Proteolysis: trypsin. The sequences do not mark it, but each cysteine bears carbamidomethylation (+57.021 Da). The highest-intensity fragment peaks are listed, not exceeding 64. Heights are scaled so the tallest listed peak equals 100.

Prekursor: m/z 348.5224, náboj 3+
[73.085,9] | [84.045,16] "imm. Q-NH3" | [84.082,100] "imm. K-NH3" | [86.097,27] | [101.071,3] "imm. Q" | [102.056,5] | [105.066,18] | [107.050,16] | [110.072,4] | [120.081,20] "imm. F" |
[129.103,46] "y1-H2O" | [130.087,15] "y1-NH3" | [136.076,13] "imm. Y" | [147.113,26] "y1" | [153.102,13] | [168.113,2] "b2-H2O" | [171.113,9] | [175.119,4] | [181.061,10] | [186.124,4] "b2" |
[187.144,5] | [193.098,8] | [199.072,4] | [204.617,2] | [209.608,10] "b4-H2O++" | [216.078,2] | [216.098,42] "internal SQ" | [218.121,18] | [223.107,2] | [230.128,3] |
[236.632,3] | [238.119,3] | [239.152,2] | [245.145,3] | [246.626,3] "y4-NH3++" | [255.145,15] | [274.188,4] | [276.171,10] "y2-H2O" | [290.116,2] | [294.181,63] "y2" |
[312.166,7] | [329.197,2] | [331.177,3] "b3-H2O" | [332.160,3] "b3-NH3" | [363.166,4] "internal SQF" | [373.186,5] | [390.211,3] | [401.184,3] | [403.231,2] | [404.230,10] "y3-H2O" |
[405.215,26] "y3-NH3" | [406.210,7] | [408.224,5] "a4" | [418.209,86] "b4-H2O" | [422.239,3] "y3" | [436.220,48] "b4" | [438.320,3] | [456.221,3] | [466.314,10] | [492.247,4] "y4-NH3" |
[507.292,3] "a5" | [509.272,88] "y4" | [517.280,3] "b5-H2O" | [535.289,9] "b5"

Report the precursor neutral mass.
From (m/z − 1.00728) × 3 we get 1042.545 Da.

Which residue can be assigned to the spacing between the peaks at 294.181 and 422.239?
Gap of 128.058 observed, consistent with residue mass 128.059 for glutamine (Q).

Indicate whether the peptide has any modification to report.
Nope.

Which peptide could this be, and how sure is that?
KGYSVSQFK (confidence 99%)

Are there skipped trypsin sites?
1 missed, following K1.